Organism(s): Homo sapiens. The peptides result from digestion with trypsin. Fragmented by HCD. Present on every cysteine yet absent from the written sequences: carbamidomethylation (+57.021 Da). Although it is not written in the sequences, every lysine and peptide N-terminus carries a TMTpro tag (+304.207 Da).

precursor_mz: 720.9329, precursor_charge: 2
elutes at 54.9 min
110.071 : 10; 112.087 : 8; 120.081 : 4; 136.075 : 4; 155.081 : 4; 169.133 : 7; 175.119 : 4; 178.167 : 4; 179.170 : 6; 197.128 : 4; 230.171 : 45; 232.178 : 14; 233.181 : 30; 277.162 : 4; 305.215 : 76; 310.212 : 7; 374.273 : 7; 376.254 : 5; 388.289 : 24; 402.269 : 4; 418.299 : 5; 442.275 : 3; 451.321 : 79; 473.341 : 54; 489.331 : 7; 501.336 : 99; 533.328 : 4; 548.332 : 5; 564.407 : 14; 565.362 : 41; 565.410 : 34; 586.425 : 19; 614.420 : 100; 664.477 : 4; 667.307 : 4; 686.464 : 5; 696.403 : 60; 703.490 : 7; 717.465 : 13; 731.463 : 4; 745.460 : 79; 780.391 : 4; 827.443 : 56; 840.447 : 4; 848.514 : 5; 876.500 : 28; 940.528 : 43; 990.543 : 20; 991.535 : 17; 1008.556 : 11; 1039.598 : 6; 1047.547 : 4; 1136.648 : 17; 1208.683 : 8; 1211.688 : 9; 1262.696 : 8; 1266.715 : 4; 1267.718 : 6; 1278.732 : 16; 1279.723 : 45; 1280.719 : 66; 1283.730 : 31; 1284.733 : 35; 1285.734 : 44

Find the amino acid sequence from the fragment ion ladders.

For precursor m/z 720.9329 and charge 2+: neutral mass 1439.851 Da.

y series, C-terminal residue first, counted from water plus a proton (19.018):
y1 451.321: +432.303 = K(+304.21)
y2 565.362: +114.041 = N
y3 696.403: +131.041 = M
y4 827.443: +131.040 = M
y5 940.528: +113.085 = L/I
y6 1039.598: +99.070 = V
Delta (MH+ - last y): 401.26 = P with the terminal +304.21

Stepping through the b ions from the N-terminus, beginning from a proton (1.007):
b1 402.269: +401.262 = P with the terminal +304.21
b2 501.336: +99.067 = V
b3 614.420: +113.084 = L/I
b4 745.460: +131.040 = M
b5 876.500: +131.040 = M
b6 990.543: +114.043 = N
MH+ less water exceeds the last b ion by 432.30, corresponding to K(+304.21)

The sequence assigned to this spectrum is PVLMMNK, and its computed mass is 1439.849 Da. Caveat: nothing in these steps tells L from I.

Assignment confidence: 99%
Fragment annotation: 451.321 y1; 565.362 y2; 696.403 y3; 827.443 y4; 940.528 y5; 1039.598 y6; 402.269 b1; 501.336 b2; 614.420 b3; 745.460 b4; 876.500 b5; 990.543 b6; 548.332 y2-NH3; 374.273 a1; 473.341 a2; 586.425 a3; 717.465 a4; 305.215 cleaved tag